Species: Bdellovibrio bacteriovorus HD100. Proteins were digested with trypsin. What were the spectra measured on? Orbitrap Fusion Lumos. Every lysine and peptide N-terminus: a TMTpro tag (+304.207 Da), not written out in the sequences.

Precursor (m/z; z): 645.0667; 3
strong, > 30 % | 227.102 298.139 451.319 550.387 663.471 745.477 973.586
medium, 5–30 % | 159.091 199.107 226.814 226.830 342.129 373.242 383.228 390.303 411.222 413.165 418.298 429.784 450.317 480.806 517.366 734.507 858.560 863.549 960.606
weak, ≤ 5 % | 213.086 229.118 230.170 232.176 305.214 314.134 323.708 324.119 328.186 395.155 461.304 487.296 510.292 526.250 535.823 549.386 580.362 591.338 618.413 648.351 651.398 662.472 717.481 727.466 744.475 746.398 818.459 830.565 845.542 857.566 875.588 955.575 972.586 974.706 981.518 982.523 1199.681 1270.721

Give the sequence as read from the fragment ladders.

The neutral mass is 1932.178 Da for the 3+ precursor at m/z 645.0667.

Series: y; read from: C-terminus; start: water plus a proton (19.018):
y1 451.319: +432.301 = K(+304.21)
y2 550.387: +99.068 = V
y3 663.471: +113.084 = L/I
y4 734.507: +71.036 = A
y5 863.549: +129.042 = E
y6 960.606: +97.057 = P
From the last y ion up to MH+: 972.58 = a gap, not read here

b series, N-terminal end first, starting from the mass of a proton (1.007):
b1 418.298: +417.291 = L/I with the terminal +304.21
b2 517.366: +99.068 = V
b4 745.477: +228.111 = perhaps D + L/I, or E + V, or M + P (order unknown)
b5 858.560: +113.083 = L/I
b6 973.586: +115.026 = D
b8 1199.681: +226.095 = perhaps E + P (order unknown)
b9 1270.721: +71.040 = A
Delta mass, final b ion to full peptide (MH+ minus water): 644.45 = a gap, not read here

The steps fix LV[228.111 Da]LDPEALVK, where a mass stands for residues that they leave open. Any L could be I.

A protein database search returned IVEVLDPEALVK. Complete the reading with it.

- EV: calculated 228.111, observed 228.111
Whole peptide: calculated 1932.179 Da, measured 1932.178.

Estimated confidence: 99%
Assignments:
internal-PE-CO 199.107
internal-DP 213.086
internal-PE 227.102
internal-VE 229.118
internal-PEA 298.139
tag ion 305.214
internal-DPE-H2O 324.119
internal-VEV 328.186
internal-DPE 342.129
a1 390.303
internal-PEAL 411.222
internal-DPEA 413.165
b1 418.298
y1 451.319
y6 2+ 480.806
internal-PEALV 510.292
b2 517.366
y2 550.387
a3 618.413
y3 663.471
y4-NH3 717.481
b4-H2O 727.466
y4 734.507
b4 745.477
a5 830.565
y5-H2O 845.542
b5 858.560
y5 863.549
b6-H2O 955.575
y6 960.606
b6 973.586
b8 1199.681
b9 1270.721
Probable co-eluting peptide: IDDLGYWLAEK, 3+, precursor 644.36. Ions: y2 580.362, b3 648.351, y3 651.398, b5 818.459, b6 981.518